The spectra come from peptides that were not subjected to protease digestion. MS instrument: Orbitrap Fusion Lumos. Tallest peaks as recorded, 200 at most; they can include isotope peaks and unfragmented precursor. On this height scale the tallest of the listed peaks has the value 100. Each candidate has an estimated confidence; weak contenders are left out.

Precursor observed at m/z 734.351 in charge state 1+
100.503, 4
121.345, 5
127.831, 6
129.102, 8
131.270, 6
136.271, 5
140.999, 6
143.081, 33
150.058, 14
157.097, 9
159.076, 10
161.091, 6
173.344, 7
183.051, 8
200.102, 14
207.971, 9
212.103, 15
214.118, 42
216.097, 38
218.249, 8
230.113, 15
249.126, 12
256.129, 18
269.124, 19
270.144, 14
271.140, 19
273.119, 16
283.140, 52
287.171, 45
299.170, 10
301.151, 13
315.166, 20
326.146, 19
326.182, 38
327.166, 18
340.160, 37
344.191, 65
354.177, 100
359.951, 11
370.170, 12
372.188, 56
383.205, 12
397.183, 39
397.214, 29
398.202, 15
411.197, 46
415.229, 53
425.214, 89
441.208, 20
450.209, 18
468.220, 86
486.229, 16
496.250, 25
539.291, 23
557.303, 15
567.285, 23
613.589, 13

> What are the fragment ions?
150.058 y1 +M
249.126 y2 +V
143.081 b2 +AA
214.118 b3 +A
271.140 b4 +G
372.188 b5 +T
486.229 b7 +GG
354.177 b5-H2O
411.197 b6-H2O
468.220 b7-H2O
567.285 b8-H2O
344.191 a5
200.102 internal AAG
212.103 internal AGT-H2O
216.097 internal GTG
230.113 internal AGT
273.119 internal GTGG
301.151 internal AAGT
315.166 internal TGGV

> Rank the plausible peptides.
AAAGTGGVM [98%]

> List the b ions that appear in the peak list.
b2, b3, b4, b5 and b7.

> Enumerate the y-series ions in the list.
y1 and y2.

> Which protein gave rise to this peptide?
Plasminogen activator inhibitor 2 (SERPINB2, P05120), residues 369 to 377.

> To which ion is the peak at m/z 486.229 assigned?
The ion observed at m/z 486.229 is b7. It represents the first 7 residues (AAAGTGG), charge 1+.